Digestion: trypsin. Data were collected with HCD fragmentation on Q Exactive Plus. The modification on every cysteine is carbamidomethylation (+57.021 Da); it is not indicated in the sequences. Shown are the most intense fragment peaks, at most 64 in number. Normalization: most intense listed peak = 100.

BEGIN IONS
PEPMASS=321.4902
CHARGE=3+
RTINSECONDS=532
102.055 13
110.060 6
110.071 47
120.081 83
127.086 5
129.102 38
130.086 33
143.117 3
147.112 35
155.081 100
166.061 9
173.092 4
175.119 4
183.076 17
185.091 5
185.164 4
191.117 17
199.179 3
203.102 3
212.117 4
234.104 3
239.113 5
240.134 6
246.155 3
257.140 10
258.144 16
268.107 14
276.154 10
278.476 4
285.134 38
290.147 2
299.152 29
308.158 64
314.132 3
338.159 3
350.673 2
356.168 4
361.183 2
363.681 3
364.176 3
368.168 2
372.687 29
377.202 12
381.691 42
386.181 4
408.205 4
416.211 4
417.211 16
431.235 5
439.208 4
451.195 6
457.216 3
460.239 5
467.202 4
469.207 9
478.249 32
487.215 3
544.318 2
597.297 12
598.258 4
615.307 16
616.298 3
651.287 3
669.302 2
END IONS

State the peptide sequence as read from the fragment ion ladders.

The precursor, m/z 321.4902 with charge state 3+, has neutral mass 961.449 Da.

y ladder, read from the C-terminal end, beginning with water plus a proton (19.018):
y1 147.112: +128.094 = K
y2 276.154: +129.042 = E
y3 377.202: +101.048 = T
y4 478.249: +101.047 = T
y5 615.307: +137.058 = H
Mass difference, last y ion to MH+: 347.15 = an unresolved gap

That gives [347.15]HTTEK; these steps do not settle the rest.

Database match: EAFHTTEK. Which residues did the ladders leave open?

347.15 Da is EAF, whose residues add up to 347.148.
Peptide mass: 961.451 Da (calculated).

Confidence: 0.99
Matched peaks: 120.081 is F immonium; 308.158 is y5²⁺; 110.071 is H immonium; 381.691 is y6²⁺; 285.134 is FH internal; 129.102 is y1-H2O; 147.112 is y1; 130.086 is y1-NH3; 478.249 is y4; 372.687 is y6-H2O²⁺; 299.152 is y5-H2O²⁺; 183.076 is b2-H2O; 615.307 is y5; 258.144 is y2-H2O; 417.211 is y7²⁺; 102.055 is a1; 377.202 is y3; 597.297 is y5-H2O; 276.154 is y2; 257.140 is FH-CO internal; 239.113 is HT internal; 460.239 is y4-H2O; 185.091 is TT-H2O internal; 173.092 is a2; 278.476 is y7³⁺; 356.168 is AFH internal; 386.181 is FHT internal; 408.205 is y7-H2O²⁺; 467.202 is b4-H2O; 234.104 is b4-H2O²⁺; 203.102 is TT internal; 457.216 is AFHT internal; 669.302 is b6-H2O; 368.168 is FHT-H2O internal